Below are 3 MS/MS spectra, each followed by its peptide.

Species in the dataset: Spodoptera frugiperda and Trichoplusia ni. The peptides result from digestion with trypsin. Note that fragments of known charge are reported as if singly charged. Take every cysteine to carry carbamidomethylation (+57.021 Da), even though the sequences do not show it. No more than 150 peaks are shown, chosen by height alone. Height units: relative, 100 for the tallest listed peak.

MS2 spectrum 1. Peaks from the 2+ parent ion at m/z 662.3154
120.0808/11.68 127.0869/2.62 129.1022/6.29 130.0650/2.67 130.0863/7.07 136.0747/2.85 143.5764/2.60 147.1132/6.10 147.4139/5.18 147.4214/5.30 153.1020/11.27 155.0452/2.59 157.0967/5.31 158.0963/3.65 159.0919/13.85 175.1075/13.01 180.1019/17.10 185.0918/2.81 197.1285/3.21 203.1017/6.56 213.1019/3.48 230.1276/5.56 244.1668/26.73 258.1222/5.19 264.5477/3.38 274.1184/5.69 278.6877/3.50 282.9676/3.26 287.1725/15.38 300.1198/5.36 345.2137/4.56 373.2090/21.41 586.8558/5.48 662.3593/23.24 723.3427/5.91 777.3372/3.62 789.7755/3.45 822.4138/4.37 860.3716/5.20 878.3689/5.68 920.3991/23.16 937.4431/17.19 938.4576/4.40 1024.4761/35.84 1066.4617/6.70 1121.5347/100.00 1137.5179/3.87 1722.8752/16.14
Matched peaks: imm. F at 120.08; y1-H2O+ at 129.10; y1-NH3+ at 130.09; y1+ at 147.11; a2+ at 175.11; b2-H2O+ at 185.09; b2+ at 203.10; y2+ at 244.17; internal PSD at 300.12; y3+ at 345.21; y6+ at 723.34; y7+ at 822.41; y8+ at 937.44; y9+ at 1024.48; y10+ at 1121.53
Best hit: TTPSDVCFATPK
Conf.: 0.99
Other possibilities: none close

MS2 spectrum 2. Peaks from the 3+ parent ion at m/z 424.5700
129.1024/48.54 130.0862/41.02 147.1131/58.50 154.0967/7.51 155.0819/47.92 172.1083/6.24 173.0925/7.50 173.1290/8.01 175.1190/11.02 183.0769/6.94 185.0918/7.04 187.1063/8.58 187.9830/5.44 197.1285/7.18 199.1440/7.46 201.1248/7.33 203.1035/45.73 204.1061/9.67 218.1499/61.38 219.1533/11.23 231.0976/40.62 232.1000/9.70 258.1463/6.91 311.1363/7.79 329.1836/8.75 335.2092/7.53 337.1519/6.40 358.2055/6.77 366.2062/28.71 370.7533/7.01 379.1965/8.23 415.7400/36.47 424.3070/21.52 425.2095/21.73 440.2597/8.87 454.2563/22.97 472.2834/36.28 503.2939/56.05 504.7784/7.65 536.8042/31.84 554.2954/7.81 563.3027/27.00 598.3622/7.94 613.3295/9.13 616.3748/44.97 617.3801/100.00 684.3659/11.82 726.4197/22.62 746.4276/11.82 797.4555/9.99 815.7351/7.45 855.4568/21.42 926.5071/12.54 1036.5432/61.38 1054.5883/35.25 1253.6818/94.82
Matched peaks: y1-H2O+ at 129.10; y1-NH3+ at 130.09; y1+ at 147.11; a2+ at 172.11; b2-NH3+ at 183.08; y2-NH3+ at 201.12; y2+ at 218.15; y2+ 13C at 219.15; b3-H2O+ at 311.14; y3-H2O+ at 329.18; y9+++ at 358.21; y6++ at 366.21; y7++ at 415.74; b8-H2O++ at 454.26; y8++ at 472.28; y9++ at 536.80; b10-H2O++ at 554.30; b10++ at 563.30; b9-H2O+ at 1036.54; y9-H2O+ at 1054.59
Best hit: QAELVRVEEAK
Conf.: 0.99
Other possibilities: none close

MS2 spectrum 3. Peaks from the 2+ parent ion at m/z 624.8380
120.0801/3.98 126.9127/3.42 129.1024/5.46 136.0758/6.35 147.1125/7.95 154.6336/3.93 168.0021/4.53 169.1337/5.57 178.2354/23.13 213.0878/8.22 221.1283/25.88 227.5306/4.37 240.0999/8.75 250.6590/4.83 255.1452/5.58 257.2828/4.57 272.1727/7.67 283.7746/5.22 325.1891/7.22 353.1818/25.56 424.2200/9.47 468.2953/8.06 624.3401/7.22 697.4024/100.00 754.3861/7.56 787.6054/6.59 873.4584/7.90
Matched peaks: b2+ at 240.10; y2-NH3+ at 255.15; y2+ at 272.17; a3+ at 325.19; b3+ at 353.18; b4+ at 424.22; y7+ at 697.40
Best hit: [-17.0265]-QQIAQPGTVAPR
Conf.: 0.90
Other possibilities: none close